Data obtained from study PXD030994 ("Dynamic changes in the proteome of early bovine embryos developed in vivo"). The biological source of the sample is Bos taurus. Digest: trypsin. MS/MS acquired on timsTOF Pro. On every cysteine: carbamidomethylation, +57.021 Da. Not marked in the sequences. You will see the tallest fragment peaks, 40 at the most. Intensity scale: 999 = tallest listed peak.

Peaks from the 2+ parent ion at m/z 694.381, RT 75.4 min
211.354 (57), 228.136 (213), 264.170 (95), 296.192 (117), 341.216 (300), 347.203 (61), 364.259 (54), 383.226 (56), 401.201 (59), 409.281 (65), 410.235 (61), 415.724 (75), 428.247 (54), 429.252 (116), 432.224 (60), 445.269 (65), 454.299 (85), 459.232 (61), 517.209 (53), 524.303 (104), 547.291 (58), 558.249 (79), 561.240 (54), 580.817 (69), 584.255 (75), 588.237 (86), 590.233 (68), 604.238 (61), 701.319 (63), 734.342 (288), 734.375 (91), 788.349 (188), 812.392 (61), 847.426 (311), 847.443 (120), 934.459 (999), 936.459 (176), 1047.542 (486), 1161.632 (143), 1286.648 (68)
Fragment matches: 341.216 b3+, 428.247 y4-NH3+, 445.269 y4+, 454.299 b4+, 524.303 b5-NH3+, 580.817 y10++, 734.342 y6+, 847.426 y7+, 934.459 y8+, 1047.542 y9+
Plausible peptides:
1) LNLLSLCENALK (confidence 99%)
Monoisotopic mass: 1386.7541 Da; Matched intensity: 52%; Bond coverage: 6 of 11; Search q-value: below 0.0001; Source protein: NACHT, LRR and PYD domains-containing protein 9 (NLRP9, Q288C4); Protein positions: 749-760